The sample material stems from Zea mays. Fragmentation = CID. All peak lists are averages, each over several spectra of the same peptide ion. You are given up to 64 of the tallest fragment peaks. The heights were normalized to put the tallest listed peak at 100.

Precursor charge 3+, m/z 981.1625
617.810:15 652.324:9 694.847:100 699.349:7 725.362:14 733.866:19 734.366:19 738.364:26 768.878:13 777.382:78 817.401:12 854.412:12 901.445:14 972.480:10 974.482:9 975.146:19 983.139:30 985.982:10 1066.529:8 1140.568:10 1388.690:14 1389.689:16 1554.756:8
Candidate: PGSVVTFHFPAPASASPGPAAEITFATEGK - strong
Modifications: none; Elemental formula: C135H201N33O41; Calculated mass: 2940.4658 Da; Intensity explained: 81%; Cleavages seen: 8 of 29
Peaks accounted for: y14++ 694.847, b16++ 777.382, y15++ 738.364, b15++ isotope 734.366, b15++ 733.866, p-H2O+++ 975.146, y14 isotope 1389.689, y12++ 617.810, y19++ 901.445, y14 1388.690, y17++ 817.401, b18++ 854.412, b9 972.480, b11 1140.568, y6 652.324, y10 1066.529